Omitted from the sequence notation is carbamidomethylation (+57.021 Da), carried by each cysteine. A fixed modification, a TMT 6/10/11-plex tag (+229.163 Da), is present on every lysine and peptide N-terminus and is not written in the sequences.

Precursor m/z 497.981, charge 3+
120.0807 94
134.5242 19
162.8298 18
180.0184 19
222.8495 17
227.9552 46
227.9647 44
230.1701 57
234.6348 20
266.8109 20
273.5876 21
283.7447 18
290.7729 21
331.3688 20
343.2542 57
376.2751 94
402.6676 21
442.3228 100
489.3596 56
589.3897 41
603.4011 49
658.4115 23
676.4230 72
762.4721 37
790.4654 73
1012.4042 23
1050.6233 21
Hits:
  LVFSNVNLK: 99%
Mods: only the fixed ones
Molecular formula: C64[13C]8H120N14[15N]2O17
Calculated mass: 1490.9226 Da
Intensity explained: 70%
Bond coverage: 8 of 8
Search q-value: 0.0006
From protein: DNA damage-binding protein 1 (pic, Q9XYZ5)
Location: 665-673
Observed mass: 1490.921 Da
Order taken from the database: none
Annotation: 120.0807 = Imm-F; 230.1701 = tag ion; 343.2542 = b1; 376.2751 = y1; 442.3228 = b2; 489.3596 = y2; 589.3897 = b3; 603.4011 = y3; 658.4115 = b4-H2O; 676.4230 = b4; 762.4721 = a5; 790.4654 = b5; 1050.6233 = y7

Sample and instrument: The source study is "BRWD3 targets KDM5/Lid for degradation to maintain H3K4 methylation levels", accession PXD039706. Sampled organism(s): Drosophila melanogaster. The sample: material: embryos; time: 18-24 h after egg laying; extract: anti-HA immunoprecipitation; mixed conditions: BRWD3-HA IP and Oregon-R control IP, 3 replicates each. Digestion: trypsin. The mass spectrometer used was Orbitrap Fusion, with HCD as the fragmentation method.